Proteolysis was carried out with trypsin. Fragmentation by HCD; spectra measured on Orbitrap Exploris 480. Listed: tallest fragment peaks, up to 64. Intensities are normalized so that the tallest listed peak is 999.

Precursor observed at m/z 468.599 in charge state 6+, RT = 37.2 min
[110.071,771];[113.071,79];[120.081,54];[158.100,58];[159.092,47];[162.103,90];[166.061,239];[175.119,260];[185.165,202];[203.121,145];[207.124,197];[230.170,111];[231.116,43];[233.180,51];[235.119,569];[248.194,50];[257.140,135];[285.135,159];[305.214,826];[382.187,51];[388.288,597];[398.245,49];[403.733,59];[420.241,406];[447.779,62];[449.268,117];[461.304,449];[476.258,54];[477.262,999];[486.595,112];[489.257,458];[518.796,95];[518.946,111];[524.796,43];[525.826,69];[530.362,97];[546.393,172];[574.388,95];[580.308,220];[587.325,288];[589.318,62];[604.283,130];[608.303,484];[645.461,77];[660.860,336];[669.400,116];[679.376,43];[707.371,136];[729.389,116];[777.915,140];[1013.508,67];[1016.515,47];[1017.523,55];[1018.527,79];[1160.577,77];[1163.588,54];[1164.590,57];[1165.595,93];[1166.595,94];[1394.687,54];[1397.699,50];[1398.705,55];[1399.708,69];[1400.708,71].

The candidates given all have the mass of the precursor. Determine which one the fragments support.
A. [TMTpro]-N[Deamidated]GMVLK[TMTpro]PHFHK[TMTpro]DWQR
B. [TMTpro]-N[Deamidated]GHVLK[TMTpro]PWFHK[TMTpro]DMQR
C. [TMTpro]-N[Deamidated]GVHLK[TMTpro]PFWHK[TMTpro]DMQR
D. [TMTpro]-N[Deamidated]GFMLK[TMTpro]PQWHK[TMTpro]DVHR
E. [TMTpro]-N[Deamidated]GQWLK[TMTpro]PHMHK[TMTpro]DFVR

Best fit: A
Count of matched b and y ions: 14 for A, 3 for B, 3 for C, 3 for D and 3 for E.

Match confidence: 0.99
Fragment matches:
| m/z | ion |
|---|---|
| 110.071 | immonium H |
| 120.081 | immonium F |
| 159.092 | immonium W |
| 175.119 | y1 |
| 203.121 | internal-MV-CO |
| 207.124 | internal-PH-CO |
| 231.116 | internal-MV |
| 235.119 | internal-PH |
| 257.140 | internal-HF-CO |
| 285.135 | internal-HF |
| 305.214 | cleaved tag |
| 382.187 | internal-PHF |
| 420.241 | b1 |
| 449.268 | a2 |
| 477.262 | b2 |
| 486.595 | y8^3 |
| 489.257 | y3 |
| 518.796 | y5^2 |
| 518.946 | y9^3 |
| 530.362 | internal-K[TMTpro]P |
| 546.393 | internal-LK[TMTpro] |
| 580.308 | a3 |
| 587.325 | y6^2 |
| 604.283 | y4 |
| 608.303 | b3 |
| 645.461 | internal-VLK[TMTpro] |
| 660.860 | y7^2 |
| 679.376 | a4 |
| 707.371 | b4 |
| 729.389 | y8^2 |
| 777.915 | y9^2 |